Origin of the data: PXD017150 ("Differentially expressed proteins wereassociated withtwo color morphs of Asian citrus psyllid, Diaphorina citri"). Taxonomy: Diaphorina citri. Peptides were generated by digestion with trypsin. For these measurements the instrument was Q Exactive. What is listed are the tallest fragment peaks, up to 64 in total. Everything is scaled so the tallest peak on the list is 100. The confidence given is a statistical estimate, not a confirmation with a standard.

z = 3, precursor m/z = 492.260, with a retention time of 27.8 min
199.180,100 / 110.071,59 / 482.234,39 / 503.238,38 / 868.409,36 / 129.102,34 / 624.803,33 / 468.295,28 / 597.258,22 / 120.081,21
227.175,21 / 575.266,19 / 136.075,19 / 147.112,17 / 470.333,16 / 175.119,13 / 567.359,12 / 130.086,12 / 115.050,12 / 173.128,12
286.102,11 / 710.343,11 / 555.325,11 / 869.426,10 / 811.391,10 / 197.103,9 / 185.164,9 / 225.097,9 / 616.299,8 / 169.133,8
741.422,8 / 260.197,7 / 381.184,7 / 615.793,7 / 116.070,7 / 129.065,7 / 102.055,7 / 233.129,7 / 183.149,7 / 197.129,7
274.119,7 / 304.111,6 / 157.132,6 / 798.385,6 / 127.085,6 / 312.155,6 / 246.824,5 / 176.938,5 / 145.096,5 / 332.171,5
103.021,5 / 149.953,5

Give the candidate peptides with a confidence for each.
LIVGSHGTLN(+0.98)GYSR - 0.99

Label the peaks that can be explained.
175.119 = y(1)+, 482.234 = y(4)+, 597.258 = y(5)+, 710.343 = y(6)+, 811.391 = y(7)+, 868.409 = y(8)+, 503.238 = y(9)++, 575.266 = y(11)++, 624.803 = y(12)++, 227.175 = b(2)+, 615.793 = y(12)-H2O++, 199.180 = a(2)+, 197.103 = int(SH-CO), 225.097 = int(SH), 381.184 = int(VGSH), 110.071 = immonium H, 136.075 = immonium Y, 616.299 = y(12)-H2O++ 13C

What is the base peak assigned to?
m/z 199.180 = a(2)+; the first 2 residues (LI), charge 1+, minus CO.